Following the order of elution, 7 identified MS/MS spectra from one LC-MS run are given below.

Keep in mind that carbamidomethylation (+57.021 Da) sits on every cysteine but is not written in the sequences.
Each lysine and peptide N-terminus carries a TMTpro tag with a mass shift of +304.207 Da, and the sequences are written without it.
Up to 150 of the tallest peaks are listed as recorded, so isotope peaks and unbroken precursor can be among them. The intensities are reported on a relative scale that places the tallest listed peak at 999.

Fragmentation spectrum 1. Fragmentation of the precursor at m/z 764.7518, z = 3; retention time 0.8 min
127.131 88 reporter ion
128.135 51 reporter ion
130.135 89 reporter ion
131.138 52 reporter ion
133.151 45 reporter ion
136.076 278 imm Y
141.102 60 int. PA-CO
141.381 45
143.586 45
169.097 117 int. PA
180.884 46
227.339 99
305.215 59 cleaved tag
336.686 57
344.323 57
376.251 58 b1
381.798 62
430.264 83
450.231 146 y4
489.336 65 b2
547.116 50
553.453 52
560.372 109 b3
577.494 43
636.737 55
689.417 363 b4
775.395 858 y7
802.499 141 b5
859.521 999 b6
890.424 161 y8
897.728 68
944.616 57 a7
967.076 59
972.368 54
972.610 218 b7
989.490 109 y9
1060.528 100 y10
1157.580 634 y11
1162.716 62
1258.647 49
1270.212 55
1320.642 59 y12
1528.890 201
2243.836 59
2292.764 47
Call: AIAELGIYPAVDPLDSTSR
Assignment confidence: 0.99
Monoisotopic mass: 2291.2334 Da

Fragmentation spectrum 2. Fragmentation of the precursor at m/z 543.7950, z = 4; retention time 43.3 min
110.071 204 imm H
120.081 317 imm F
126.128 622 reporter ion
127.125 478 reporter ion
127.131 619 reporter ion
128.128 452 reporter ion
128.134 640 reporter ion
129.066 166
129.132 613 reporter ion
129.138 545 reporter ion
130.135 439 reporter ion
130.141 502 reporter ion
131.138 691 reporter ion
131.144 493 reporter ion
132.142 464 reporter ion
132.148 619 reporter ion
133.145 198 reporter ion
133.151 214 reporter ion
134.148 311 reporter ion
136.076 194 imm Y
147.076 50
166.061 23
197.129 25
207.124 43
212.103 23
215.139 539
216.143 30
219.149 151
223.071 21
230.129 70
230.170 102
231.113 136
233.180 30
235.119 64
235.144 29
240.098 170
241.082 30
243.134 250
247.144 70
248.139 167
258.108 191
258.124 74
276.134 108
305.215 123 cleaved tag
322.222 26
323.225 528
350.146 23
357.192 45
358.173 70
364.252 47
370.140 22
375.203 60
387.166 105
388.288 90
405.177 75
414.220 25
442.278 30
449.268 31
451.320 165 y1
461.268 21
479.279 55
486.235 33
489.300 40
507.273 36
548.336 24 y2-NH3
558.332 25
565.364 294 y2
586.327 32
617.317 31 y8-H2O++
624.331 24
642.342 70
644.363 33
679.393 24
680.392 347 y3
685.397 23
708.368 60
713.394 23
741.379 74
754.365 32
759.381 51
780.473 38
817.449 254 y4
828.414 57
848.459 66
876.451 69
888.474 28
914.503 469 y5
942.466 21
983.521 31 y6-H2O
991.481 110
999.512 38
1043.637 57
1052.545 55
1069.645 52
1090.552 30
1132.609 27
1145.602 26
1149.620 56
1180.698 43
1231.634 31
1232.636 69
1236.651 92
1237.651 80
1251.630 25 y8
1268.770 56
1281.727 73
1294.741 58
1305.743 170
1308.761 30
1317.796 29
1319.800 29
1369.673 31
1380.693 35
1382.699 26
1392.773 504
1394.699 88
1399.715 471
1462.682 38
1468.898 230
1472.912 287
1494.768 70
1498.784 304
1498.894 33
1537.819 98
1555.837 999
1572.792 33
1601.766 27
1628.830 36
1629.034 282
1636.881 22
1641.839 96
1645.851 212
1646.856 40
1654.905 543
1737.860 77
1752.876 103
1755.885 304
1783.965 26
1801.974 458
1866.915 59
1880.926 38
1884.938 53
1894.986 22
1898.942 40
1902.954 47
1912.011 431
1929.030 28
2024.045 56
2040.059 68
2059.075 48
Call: IEQFVYSSPHDNK
Assignment confidence: 0.90
Monoisotopic mass: 2171.1508 Da; From protein: Serine--tRNA ligase, cytoplasmic (Sars1, Q6P799); Protein positions: 324-336; Protein's organism: Rattus norvegicus

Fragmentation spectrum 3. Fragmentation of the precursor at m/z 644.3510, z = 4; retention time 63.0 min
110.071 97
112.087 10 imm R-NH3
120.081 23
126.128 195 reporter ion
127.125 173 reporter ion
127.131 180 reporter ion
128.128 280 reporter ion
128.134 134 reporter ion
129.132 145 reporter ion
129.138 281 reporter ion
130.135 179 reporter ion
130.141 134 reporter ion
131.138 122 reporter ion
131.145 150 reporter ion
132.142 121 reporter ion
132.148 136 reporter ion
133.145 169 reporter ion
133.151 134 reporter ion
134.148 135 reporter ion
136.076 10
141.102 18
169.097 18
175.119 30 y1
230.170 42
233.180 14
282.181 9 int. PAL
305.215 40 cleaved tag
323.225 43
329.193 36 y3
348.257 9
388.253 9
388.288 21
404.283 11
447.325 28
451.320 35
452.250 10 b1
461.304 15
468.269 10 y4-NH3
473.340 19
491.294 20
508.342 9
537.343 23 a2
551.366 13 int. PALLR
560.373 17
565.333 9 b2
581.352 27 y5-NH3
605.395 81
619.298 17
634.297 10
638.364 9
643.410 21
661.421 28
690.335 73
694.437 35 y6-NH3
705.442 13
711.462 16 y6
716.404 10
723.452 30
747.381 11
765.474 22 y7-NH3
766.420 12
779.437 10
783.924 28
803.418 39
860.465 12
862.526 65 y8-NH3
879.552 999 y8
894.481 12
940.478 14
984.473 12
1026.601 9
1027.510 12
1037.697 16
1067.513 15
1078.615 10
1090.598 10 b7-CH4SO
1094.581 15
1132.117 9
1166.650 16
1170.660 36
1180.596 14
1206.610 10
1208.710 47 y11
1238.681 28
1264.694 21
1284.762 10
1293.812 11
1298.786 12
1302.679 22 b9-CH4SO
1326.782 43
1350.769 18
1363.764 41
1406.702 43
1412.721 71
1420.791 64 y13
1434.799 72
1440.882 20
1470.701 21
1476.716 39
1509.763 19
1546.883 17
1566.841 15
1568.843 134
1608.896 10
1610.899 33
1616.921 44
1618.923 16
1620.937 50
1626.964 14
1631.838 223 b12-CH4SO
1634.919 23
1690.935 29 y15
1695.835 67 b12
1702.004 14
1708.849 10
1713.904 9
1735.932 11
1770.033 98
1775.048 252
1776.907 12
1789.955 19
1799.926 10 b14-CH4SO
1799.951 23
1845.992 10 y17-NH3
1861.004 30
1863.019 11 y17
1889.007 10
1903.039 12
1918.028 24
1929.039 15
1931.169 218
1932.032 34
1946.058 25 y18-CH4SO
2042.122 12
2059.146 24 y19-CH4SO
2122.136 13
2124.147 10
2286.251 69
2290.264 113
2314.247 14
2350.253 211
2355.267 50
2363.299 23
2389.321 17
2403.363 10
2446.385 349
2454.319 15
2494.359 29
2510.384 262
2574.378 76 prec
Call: M(ox)IM(ox)ATNRPDTLDPALLRPGR
Assignment confidence: 0.90
Monoisotopic mass: 2573.3743 Da; From protein: 26S proteasome regulatory subunit 10B (Psmc6, A6KDZ6); Protein positions: 289-308; Protein's organism: Rattus norvegicus

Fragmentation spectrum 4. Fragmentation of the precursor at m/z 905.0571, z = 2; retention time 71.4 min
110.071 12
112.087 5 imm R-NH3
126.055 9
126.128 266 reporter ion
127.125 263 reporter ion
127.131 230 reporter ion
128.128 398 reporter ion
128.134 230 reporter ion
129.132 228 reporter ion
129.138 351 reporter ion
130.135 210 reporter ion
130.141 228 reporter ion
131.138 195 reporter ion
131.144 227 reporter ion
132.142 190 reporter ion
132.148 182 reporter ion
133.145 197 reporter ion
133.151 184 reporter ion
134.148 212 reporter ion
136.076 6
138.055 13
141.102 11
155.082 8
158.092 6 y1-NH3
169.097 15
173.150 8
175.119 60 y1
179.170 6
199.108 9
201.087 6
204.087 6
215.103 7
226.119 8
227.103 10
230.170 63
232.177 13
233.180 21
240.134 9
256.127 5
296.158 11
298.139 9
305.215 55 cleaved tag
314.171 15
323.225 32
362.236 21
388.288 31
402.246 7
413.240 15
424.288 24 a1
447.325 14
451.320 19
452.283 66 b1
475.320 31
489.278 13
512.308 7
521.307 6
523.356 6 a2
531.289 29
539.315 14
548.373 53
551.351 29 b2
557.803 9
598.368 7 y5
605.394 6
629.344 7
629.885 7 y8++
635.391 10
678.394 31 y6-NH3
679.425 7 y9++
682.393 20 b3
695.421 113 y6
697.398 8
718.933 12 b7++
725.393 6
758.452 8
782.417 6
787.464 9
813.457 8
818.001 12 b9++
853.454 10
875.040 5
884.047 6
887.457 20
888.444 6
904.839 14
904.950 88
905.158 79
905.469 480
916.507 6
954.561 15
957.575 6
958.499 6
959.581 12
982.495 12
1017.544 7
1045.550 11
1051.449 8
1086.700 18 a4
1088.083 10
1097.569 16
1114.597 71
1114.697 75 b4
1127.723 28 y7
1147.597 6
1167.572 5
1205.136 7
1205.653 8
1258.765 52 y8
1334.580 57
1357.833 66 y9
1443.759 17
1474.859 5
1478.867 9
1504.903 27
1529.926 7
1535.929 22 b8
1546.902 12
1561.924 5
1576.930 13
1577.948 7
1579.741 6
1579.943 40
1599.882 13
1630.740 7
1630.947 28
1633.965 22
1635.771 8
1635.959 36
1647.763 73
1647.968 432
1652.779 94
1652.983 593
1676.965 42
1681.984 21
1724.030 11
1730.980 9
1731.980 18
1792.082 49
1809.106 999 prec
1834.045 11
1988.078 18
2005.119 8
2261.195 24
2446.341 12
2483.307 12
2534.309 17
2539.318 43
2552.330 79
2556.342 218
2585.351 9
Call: FVMKPPQVVR
Assignment confidence: 0.90
Monoisotopic mass: 1808.0992 Da; From protein: Eukaryotic translation initiation factor 2 subunit 2 (Eif2s2, A6KI11); Protein positions: 202-211; Protein's organism: Rattus norvegicus
Probable second peptide in the scan: GLPWSCSADEVQR, 2+, precursor 904.95. Ions: 402.246 y3, 475.320 b2, 531.289 y4, 758.452 b4, 1051.449 y9, 1334.580 y11

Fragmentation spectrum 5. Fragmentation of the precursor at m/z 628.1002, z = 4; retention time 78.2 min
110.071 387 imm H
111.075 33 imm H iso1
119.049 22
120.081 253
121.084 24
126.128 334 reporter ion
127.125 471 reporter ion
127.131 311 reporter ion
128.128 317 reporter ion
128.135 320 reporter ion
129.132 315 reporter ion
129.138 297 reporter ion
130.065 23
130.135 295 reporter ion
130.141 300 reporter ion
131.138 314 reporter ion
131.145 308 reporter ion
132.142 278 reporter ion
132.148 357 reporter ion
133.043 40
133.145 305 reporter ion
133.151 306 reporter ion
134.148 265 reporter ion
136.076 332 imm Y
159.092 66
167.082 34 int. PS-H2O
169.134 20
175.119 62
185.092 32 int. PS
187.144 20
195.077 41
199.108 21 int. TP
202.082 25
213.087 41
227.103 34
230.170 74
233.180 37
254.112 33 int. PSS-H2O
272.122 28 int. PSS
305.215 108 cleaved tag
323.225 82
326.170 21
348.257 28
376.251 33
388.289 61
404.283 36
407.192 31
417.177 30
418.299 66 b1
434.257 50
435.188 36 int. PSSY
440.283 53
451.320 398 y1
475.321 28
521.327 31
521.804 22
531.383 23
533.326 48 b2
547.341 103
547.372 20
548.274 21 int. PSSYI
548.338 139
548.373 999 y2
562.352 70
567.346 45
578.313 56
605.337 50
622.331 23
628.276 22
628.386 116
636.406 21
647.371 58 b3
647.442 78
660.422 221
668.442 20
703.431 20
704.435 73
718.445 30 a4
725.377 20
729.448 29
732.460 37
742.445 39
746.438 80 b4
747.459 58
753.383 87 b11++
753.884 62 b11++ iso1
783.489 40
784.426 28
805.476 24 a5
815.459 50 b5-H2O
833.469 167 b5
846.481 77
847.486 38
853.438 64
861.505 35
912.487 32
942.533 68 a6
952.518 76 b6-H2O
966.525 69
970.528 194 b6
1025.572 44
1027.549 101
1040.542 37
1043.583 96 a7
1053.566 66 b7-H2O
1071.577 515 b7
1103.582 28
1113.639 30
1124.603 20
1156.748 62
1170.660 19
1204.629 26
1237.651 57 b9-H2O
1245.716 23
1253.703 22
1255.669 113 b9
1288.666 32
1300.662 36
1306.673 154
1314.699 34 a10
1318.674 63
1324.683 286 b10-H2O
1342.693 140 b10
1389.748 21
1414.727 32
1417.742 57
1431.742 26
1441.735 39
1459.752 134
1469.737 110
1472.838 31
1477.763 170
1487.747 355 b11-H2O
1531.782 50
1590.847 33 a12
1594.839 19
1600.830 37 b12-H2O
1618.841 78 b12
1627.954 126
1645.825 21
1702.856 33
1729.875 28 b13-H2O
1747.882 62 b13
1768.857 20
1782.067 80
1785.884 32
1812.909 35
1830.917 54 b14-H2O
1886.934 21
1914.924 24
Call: LDNVSHTPSSYIETLPK
Assignment confidence: 0.99
Monoisotopic mass: 2508.3721 Da

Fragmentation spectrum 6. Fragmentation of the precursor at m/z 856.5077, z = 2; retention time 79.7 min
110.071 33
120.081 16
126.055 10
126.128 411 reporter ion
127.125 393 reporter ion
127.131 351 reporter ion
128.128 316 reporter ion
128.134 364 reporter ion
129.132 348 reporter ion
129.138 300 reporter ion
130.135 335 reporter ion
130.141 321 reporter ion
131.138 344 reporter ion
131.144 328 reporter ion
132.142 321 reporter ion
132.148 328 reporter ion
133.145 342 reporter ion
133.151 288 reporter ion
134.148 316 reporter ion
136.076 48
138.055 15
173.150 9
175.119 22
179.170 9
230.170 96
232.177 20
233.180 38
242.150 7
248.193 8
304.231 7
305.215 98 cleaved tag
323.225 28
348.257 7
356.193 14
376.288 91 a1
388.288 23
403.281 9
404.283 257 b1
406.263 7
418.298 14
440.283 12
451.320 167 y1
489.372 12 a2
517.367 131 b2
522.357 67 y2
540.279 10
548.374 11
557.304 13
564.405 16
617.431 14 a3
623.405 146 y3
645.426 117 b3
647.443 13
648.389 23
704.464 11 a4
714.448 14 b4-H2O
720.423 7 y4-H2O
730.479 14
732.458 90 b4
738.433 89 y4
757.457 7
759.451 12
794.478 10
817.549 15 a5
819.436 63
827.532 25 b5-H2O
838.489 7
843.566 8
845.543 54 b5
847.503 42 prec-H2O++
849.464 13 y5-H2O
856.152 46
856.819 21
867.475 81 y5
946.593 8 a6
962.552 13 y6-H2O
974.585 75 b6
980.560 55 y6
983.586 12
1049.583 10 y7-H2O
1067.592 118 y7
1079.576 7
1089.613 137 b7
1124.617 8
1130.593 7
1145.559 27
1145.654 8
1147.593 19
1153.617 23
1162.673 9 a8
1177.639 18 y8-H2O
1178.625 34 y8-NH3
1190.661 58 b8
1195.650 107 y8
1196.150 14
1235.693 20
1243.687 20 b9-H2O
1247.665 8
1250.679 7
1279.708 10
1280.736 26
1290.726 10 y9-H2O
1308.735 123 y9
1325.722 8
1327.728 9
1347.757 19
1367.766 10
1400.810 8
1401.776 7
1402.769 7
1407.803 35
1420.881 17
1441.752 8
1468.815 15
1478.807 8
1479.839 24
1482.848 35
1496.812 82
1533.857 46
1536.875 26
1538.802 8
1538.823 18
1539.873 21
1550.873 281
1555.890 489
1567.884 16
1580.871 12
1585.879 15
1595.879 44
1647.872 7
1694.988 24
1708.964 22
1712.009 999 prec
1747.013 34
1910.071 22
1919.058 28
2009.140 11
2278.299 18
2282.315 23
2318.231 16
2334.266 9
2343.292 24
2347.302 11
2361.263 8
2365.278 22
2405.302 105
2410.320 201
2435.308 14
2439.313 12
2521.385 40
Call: VIQSLEDTAK
Assignment confidence: 0.99
Monoisotopic mass: 1711.0013 Da

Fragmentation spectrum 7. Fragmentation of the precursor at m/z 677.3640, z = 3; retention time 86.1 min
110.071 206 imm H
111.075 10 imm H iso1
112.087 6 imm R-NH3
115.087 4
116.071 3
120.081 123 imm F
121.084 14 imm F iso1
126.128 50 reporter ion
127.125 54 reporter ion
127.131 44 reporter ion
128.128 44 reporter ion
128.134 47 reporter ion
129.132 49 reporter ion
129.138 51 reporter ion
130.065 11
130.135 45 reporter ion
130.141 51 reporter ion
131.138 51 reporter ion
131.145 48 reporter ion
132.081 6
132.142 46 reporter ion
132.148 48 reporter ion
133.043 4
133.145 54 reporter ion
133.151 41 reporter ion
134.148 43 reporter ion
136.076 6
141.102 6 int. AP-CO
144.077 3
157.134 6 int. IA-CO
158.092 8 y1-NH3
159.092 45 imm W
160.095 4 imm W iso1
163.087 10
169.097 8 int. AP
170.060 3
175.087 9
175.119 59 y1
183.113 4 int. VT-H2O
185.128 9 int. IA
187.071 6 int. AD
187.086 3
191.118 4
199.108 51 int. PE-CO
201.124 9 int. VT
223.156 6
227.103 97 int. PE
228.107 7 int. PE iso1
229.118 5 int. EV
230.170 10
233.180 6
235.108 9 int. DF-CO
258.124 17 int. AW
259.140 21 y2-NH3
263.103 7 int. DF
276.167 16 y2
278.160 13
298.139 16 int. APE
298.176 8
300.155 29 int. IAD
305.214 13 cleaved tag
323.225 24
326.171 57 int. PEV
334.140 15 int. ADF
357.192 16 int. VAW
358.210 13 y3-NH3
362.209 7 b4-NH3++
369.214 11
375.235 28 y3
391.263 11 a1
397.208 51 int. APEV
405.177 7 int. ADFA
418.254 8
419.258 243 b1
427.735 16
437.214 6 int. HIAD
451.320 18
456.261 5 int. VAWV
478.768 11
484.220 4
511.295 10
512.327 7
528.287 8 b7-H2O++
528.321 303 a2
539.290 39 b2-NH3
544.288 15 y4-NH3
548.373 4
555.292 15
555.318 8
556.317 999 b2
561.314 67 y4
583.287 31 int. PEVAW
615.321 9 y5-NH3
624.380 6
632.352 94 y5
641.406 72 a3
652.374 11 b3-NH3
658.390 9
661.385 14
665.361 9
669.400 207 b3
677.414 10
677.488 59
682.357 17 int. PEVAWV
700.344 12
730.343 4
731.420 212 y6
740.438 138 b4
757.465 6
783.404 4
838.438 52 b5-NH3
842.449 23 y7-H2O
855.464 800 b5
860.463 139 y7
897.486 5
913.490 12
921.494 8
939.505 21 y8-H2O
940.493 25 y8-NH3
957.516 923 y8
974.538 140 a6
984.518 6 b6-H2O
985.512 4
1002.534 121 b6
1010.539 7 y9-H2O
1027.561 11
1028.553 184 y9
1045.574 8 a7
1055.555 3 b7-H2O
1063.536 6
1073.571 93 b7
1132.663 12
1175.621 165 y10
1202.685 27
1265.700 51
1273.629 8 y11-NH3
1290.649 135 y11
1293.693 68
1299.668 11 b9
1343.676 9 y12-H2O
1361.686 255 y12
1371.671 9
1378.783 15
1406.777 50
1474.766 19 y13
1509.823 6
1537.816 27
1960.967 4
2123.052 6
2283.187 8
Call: NHIADFAPEVAWVTR
Assignment confidence: 0.99
Monoisotopic mass: 2029.0706 Da

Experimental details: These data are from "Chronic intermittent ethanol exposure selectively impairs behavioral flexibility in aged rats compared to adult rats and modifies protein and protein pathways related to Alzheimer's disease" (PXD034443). Taxonomy: Rattus norvegicus. Recorded for this sample: material: hippocampus; time: young adult (8 weeks old at start); tmt mix: ethanol gavage and water gavage rats; fraction: 3. The proteins underwent trypsin digestion. Instrument of acquisition: Q Exactive HF.